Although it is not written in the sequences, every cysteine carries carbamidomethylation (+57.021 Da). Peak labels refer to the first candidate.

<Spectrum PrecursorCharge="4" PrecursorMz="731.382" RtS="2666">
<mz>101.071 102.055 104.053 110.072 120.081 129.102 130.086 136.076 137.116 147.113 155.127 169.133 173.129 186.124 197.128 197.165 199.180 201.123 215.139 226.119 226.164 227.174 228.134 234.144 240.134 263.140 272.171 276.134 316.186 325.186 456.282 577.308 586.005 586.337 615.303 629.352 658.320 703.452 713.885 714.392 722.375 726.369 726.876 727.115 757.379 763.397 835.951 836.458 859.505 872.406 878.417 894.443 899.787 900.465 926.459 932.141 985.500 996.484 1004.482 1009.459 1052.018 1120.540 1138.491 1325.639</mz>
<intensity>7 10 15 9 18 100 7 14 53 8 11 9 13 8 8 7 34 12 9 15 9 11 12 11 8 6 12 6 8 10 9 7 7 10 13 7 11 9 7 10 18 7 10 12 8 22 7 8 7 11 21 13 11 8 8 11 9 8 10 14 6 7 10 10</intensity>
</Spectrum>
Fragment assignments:
129.10: y1-H2O
763.40: y7
878.42: y8
104.05: imm(M)
1009.46: y9
894.44: y23³⁺
727.12: parent-NH3⁴⁺
932.14: y24³⁺
234.14: y2
1138.49: y10
102.06: imm(E)
726.88: parent-H2O⁴⁺
714.39: b12²⁺
456.28: b4
926.46: y16²⁺
836.46: b14²⁺
147.11: y1
130.09: y1-NH3
101.07: imm(Q)
Putative peptide: KLN[Deamidated]VTEQEKIDKLMIEMDGTENKSK
Certainty: 0.50
Alternatives: KLNVTEQEKIDKLMIEMDGTENKSK with an M+1 precursor 0.35
A deamidated peptide is hard to tell from a heavier isotope of the unmodified one.
From protein: Alpha-enolase (ENO1, P06733) | Position in protein: 81-105 | Observed mass: 2921.499 Da

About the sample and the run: The sample was taken from Homo sapiens. Sample conditions: material: cell lysate; method: SILAC, Q Exactive; silac pair: MCF-10A vs MCF-7. Proteins were digested with trypsin. Peptides were fragmented with HCD.